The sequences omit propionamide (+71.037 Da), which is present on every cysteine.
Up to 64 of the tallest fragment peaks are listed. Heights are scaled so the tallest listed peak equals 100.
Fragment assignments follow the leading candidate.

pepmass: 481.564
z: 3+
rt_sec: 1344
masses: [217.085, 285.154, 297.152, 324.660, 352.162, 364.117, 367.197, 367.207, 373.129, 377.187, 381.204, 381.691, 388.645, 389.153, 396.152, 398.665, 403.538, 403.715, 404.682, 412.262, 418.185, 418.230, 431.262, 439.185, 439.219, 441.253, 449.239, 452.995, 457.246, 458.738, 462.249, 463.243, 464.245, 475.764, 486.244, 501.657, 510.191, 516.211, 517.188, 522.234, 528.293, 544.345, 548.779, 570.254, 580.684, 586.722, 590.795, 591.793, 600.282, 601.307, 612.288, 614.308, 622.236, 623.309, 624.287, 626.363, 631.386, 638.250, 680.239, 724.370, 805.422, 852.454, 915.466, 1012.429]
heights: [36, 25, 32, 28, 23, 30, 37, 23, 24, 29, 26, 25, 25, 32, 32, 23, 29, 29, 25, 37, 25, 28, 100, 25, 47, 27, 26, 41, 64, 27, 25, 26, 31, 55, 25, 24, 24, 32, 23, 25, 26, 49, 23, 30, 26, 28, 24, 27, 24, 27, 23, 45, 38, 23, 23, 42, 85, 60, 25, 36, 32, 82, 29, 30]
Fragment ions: y4 431.262, y5 +L 544.345, y6 +S 631.386, y7 +C 805.422, b3 +DEQ 373.129, b4 +H 510.191, b5 +Q 638.250, b8 +CSL 1012.429, y8-H2O 915.466, y8-NH3^2 458.738, y10-H2O^2 590.795, a2 217.085, internal LGN 285.154
Best candidate: DEQHQCSLGNLK (prob. 0.99)
Modified residues: only the fixed ones
Chemical formula: C58H95N19O22S
Theoretical neutral mass: 1441.6620 Da
Intensity explained: 26%
Bond coverage: 6 of 11
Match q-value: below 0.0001
Source protein: Extended synaptotagmin-2 (ESYT2, A0FGR8)
Organism: Homo sapiens
Measured neutral mass: 1441.670 Da

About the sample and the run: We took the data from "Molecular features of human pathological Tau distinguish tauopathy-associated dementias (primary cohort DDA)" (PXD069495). The biological source of the sample is Homo sapiens. Experimental condition: material: cerebral cortex; clinical group: Alzheimer disease; extract: sarkosyl-insoluble fraction. The digest was prepared with trypsin. The measurements were made on timsTOF Pro.